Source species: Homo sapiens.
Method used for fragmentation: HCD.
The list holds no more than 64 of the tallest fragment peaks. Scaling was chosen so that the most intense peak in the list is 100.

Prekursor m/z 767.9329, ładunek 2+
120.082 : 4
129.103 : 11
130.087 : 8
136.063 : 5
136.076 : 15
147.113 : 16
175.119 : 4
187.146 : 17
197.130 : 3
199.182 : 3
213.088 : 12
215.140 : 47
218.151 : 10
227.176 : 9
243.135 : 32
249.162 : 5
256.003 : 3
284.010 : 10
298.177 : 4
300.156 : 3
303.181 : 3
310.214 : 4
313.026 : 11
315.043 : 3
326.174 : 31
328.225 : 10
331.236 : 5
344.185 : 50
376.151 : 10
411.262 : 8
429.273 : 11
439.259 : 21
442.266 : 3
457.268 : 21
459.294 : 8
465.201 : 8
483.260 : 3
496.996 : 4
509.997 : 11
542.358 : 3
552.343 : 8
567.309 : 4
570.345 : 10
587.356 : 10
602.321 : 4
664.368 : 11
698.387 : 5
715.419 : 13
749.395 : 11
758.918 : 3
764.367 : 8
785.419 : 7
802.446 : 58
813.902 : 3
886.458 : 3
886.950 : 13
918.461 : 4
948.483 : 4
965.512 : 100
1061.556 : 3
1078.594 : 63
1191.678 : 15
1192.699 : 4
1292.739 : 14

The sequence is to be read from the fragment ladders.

Precursor record: m/z 767.9329 | charge 2+ | neutral mass 1533.851 Da.

The y series is read from the C-terminus and starts from water plus a proton (19.018):
y1 147.113: +128.095 = K
y2 218.151: +71.038 = A
y3 331.236: +113.085 = L/I
y4 459.294: +128.058 = Q
y5 587.356: +128.062 = Q
y6 715.419: +128.063 = Q
y7 802.446: +87.027 = S
y8 965.512: +163.066 = Y
y9 1078.594: +113.082 = L/I
y10 1191.678: +113.084 = L/I
y11 1292.739: +101.061 = T
Final y -> MH+: 242.12 = perhaps E + L/I, or K + N, or N + Q (order unknown)

We read the b series from the N-terminus, starting from a proton (1.007):
b2 243.135: +242.128 = perhaps E + L/I, or K + N (order unknown)
b3 344.185: +101.050 = T
b4 457.268: +113.083 = L/I

The steps fix <242.128>TLLYSQQQLAK, where a mass stands for residues that they leave open. Leu and Ile weigh the same, so both are written L.

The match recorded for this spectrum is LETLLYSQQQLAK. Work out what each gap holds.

The gap of 242.128 is LE, calculated 242.127.
Its calculated mass is 1533.840 Da, and the precursor gives 1533.851.

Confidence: 0.99
Assignments:
965.512: y8
1078.594: y9
802.446: y7
344.185: b3
215.140: a2
243.135: b2
326.174: b3-H2O
457.268: b4
439.259: b4-H2O
147.113: y1
1191.678: y10
136.076: imm. Y
1292.739: y11
715.419: y6
129.103: y1-H2O
429.273: a4
218.151: y2
587.356: y5
328.225: internal TLL
227.176: internal LL
459.294: y4
552.343: b5-H2O
130.087: y1-NH3
785.419: y7-NH3
698.387: y6-NH3
331.236: y3
948.483: y8-NH3
310.214: internal TLL-H2O
758.918: precursor-H2O^2+
442.266: y4-NH3
199.182: internal LL-CO
483.260: y8^2+